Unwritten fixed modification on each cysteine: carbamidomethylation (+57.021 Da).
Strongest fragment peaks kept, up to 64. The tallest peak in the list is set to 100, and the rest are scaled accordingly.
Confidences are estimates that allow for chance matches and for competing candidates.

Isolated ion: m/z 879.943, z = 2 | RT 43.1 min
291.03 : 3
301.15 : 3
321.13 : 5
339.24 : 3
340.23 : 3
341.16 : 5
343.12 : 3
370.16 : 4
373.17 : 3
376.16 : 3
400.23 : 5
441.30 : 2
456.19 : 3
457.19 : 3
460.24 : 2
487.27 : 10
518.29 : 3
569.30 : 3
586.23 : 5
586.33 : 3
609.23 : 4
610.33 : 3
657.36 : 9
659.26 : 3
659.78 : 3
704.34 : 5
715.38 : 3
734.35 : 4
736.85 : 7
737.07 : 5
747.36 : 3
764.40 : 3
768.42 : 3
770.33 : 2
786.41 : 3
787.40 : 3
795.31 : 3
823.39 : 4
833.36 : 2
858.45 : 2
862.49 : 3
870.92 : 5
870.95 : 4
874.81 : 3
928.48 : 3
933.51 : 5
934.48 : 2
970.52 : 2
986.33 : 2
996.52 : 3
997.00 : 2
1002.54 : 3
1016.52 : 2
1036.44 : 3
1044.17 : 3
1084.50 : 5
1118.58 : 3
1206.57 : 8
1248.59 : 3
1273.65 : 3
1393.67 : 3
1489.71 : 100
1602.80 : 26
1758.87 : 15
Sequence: GVIPWGDTFEGISPAGR 99%
Modified residues: none; Molecular formula: C80H119N21O24; Calculated mass: 1757.8737 Da; Bonds covered: 8 of 16; Protein: Uncharacterized protein (CCNA_02272, A0A0H3CA95); Organism: Caulobacter vibrioides; Order not shown by the fragments: G1-V2, P4-W5, D7-F9, G11-I12, P14-R17
Labelled peaks:
291.03 : 3 <none>
301.15 : 3 <none>
321.13 : 5 <none>
339.24 : 3 <none>
340.23 : 3 <none>
341.16 : 5 <none>
343.12 : 3 <none>
370.16 : 4 <none>
373.17 : 3 <none>
376.16 : 3 <none>
400.23 : 5 <y4>
441.30 : 2 <none>
456.19 : 3 <PWGD internal>
457.19 : 3 <none>
460.24 : 2 <none>
487.27 : 10 <y5>
518.29 : 3 <none>
569.30 : 3 <none>
586.23 : 5 <none>
586.33 : 3 <none>
609.23 : 4 <none>
610.33 : 3 <b6>
657.36 : 9 <y7>
659.26 : 3 <none>
659.78 : 3 <none>
704.34 : 5 <none>
715.38 : 3 <none>
734.35 : 4 <none>
736.85 : 7 <y14-NH3++>
737.07 : 5 <none>
747.36 : 3 <none>
764.40 : 3 <none>
768.42 : 3 <none>
770.33 : 2 <none>
786.41 : 3 <y8>
787.40 : 3 <none>
795.31 : 3 <none>
823.39 : 4 <none>
833.36 : 2 <none>
858.45 : 2 <none>
862.49 : 3 <none>
870.92 : 5 <none>
870.95 : 4 <prec-H2O++>
874.81 : 3 <none>
928.48 : 3 <none>
933.51 : 5 <none>
934.48 : 2 <none>
970.52 : 2 <none>
986.33 : 2 <none>
996.52 : 3 <none>
997.00 : 2 <none>
1002.54 : 3 <none>
1016.52 : 2 <y10-H2O>
1036.44 : 3 <none>
1044.17 : 3 <none>
1084.50 : 5 <b10-H2O>
1118.58 : 3 <none>
1206.57 : 8 <y12>
1248.59 : 3 <none>
1273.65 : 3 <none>
1393.67 : 3 <none>
1489.71 : 100 <y14>
1602.80 : 26 <y15>
1758.87 : 15 <none>

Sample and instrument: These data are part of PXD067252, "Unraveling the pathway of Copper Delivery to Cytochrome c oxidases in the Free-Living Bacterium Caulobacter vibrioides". The origin of the sample is Caulobacter vibrioides NA1000. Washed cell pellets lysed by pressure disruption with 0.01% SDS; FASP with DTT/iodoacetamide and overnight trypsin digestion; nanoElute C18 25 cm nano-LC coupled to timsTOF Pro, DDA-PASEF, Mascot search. Experimental condition: strain: NA1000; material: whole cells. Proteins were digested with trypsin. Tandem mass spectra were obtained on timsTOF Pro.